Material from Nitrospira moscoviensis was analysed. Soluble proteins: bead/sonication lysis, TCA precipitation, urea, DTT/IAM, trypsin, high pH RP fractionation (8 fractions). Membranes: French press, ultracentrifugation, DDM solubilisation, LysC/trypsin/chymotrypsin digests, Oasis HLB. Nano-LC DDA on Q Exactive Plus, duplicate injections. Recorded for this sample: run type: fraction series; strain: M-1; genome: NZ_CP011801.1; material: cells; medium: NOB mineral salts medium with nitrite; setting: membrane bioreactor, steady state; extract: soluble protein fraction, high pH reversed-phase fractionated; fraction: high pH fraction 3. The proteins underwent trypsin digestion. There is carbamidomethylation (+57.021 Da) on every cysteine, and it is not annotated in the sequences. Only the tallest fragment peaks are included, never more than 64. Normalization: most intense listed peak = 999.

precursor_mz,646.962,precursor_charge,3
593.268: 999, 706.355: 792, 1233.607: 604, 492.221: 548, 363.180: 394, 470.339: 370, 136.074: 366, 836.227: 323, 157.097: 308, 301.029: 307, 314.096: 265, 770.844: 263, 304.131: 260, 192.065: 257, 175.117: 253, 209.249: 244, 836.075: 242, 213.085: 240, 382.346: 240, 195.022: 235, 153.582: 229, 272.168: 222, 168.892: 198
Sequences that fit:
#1 DSEAGVM(+15.99)PSETLLTEMGR | 0.90
Molecular formula: C78H131N21O32S2
Calculated monoisotopic mass: 1937.8710 Da
Share of listed intensity explained: 54%
Protein: YCII-related domain-containing protein (NITMOv2_0432, A0A0K2G7D6)
Residues the ladder does not order: D1-M7, P8-L12, M16-G17
Peak assignments:
y1	175.117
y3	363.180
y4	492.221
y5	593.268
y6	706.355
y11	1233.607
b3-H2O	314.096
GV internal	157.097
GVM(+15.99) internal	304.131